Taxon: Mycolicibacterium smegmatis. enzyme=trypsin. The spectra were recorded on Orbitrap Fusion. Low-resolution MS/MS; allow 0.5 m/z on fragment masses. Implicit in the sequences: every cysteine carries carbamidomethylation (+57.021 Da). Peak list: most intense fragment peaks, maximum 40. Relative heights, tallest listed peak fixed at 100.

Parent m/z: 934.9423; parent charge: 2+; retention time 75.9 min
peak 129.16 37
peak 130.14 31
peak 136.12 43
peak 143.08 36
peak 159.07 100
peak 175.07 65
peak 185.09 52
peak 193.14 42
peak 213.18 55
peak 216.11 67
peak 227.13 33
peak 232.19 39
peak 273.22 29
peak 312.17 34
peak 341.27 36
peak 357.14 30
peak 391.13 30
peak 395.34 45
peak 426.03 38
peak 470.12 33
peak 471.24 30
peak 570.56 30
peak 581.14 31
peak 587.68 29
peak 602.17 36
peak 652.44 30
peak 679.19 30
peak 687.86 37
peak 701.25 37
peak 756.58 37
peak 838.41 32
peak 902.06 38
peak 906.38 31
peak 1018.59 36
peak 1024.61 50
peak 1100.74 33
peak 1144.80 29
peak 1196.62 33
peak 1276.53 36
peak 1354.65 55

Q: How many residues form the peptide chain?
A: Residues: 18.

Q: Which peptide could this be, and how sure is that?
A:
- TNWLGTGDGTLTAADYGR [0.99]

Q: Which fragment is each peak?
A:
Y immonium 136.12
W immonium 159.07
y1 175.07
b2 216.11
y2 232.19
y3 395.34
y11^2 570.56
y5 581.14
y6 652.44
y10 1024.61
y12 1196.62
y14 1354.65